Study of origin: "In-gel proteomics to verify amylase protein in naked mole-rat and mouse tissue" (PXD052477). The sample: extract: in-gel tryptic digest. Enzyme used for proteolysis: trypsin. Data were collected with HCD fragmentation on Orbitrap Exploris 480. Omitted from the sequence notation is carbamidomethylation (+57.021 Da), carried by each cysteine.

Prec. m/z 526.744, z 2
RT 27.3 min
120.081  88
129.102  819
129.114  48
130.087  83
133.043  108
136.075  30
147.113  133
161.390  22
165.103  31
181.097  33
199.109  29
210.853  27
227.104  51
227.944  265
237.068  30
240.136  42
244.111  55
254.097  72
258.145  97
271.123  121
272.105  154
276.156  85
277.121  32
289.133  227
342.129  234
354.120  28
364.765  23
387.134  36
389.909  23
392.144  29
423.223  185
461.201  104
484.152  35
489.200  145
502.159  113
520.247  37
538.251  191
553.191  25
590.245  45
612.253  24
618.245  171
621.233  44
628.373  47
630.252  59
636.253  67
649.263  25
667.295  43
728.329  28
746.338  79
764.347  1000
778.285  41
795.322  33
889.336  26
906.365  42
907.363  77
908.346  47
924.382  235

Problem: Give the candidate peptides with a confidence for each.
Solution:
* KCPEDFEK (confidence 90%)

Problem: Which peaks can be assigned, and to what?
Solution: 120.08 is imm F, 129.10 is y1-H2O, 130.09 is y1-NH3, 133.04 is imm C(cam), 147.11 is y1, 199.11 is internal PE-CO, 227.10 is internal PE, 258.15 is y2-H2O, 271.12 is b2-H2O, 272.11 is b2-NH3, 276.16 is y2, 277.12 is internal FE, 289.13 is b2, 342.13 is internal PED, 387.13 is internal CPE, 392.14 is internal EDF, 423.22 is y3, 489.20 is internal PEDF, 502.16 is internal CPED, 538.25 is y4, 618.25 is internal PEDFE, 630.25 is b5, 667.30 is y5, 746.34 is y6-H2O, 764.35 is y6, 889.34 is b7-NH3, 906.37 is b7, 924.38 is y7

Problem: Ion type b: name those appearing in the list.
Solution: b2, b5 and b7.